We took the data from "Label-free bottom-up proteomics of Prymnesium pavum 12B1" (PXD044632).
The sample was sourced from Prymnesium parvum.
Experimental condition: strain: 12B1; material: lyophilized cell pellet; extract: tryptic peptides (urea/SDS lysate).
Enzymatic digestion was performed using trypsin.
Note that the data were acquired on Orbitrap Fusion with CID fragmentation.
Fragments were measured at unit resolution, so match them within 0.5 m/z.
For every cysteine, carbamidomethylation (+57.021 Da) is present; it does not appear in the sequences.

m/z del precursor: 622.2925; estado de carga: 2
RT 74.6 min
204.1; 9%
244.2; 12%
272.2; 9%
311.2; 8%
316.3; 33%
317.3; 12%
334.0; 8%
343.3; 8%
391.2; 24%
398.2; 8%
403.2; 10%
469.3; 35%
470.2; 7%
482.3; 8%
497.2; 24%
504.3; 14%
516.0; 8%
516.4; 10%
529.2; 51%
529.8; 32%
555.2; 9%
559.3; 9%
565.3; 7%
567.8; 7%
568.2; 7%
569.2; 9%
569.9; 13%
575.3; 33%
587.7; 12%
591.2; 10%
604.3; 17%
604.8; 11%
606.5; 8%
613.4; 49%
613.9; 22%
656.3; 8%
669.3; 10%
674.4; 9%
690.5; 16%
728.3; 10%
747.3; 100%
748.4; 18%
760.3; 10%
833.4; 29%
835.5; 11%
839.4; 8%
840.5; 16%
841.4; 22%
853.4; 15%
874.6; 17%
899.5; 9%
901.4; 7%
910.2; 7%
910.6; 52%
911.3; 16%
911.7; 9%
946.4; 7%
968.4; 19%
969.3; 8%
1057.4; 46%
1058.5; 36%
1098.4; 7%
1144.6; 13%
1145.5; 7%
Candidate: VSFYGDALDEK (99%)
Modifications: none
Elemental formula: C56H82N12O20
Bonds covered: 9 of 10
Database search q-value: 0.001
Taxon: Prymnesium parvum
Neutral mass: 1242.570 Da
Order not shown by the fragments: E10-K11
Fragment assignments:
* 747.3 = y7
* 910.6 = y8
* 529.2 = y9^2+
* 613.4 = parent-H2O^2+
* 1057.4 = y9
* 1058.5 = y9 isotope
* 469.3 = a4
* 316.3 = b3-H2O
* 575.3 = y5
* 391.2 = y3
* 497.2 = b4
* 968.4 = b9
* 748.4 = y7 isotope
* 690.5 = y6
* 853.4 = b8
* 504.3 = y4
* 1144.6 = y10
* 835.5 = b8-H2O
* 669.3 = b6
* 969.3 = b9 isotope
* 334.0 = b3
* 1145.5 = y10 isotope